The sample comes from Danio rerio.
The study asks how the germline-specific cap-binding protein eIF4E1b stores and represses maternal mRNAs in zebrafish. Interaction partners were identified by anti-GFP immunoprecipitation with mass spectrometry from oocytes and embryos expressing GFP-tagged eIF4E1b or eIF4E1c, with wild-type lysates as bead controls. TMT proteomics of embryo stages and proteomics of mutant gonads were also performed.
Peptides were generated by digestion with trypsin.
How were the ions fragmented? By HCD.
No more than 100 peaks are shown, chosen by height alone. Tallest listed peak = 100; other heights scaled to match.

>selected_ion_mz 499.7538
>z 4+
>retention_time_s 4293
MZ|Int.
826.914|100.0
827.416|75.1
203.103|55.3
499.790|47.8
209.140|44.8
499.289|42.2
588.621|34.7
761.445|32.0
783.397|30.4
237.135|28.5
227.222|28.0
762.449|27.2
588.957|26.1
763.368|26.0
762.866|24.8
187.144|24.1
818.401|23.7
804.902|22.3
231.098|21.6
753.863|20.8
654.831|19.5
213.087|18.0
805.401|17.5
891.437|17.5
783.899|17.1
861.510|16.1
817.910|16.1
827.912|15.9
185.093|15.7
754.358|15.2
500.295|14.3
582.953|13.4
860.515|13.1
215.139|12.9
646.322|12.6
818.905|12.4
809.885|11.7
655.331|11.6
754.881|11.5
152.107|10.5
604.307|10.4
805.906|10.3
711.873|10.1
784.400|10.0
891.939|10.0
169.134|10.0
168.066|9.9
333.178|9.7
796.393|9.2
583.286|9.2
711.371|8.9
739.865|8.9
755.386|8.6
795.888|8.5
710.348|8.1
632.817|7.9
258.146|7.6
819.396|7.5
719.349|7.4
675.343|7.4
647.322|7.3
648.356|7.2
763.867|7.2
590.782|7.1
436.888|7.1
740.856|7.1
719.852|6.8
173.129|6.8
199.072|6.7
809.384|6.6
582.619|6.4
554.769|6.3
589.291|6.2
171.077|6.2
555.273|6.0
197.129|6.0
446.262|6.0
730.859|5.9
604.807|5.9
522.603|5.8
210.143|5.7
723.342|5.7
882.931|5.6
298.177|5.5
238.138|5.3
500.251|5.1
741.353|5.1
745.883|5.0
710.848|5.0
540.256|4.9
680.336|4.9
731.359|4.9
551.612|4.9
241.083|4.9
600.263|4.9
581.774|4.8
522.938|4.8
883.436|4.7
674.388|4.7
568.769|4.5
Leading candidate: no confident match
Precursor neutral mass: 1994.986 Da